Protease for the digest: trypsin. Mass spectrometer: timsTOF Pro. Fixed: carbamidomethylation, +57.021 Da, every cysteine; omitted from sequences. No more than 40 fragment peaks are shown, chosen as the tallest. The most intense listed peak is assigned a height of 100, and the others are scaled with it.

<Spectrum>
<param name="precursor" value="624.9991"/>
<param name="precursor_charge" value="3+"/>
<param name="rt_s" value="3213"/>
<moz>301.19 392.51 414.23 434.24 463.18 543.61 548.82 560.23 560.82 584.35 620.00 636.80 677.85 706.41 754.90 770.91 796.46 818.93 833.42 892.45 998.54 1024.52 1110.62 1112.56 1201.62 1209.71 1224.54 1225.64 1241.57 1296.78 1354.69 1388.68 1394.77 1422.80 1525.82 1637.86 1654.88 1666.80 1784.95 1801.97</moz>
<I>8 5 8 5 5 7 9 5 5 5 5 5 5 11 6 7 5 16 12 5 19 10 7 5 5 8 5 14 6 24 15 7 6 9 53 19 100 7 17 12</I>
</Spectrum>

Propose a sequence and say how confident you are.
AFEDNSLVREQVALPGK (99%)

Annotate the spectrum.
301.19 = y(3), 548.82 = y(10)^2, 1209.71 = y(11), 1296.78 = y(12), 1525.82 = y(14), 1654.88 = y(15), 1801.97 = y(16), 463.18 = b(4), 1388.68 = b(12), 754.90 = y(14)-17^2, 1637.86 = y(15)-17, 818.93 = y(15)-18^2, 1784.95 = y(16)-17, 636.80 = b(11)-17^2

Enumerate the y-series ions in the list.
y3, y10, y11, y12, y14, y15 and y16.

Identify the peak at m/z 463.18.
Ion b(4) is the peak at m/z 463.18: the first 4 residues (AFED), charge 1+.

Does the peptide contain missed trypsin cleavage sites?
1, C-terminal to R9.

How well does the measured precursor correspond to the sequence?
Theoretical m/z = 624.9987, thus error = +0.7 ppm.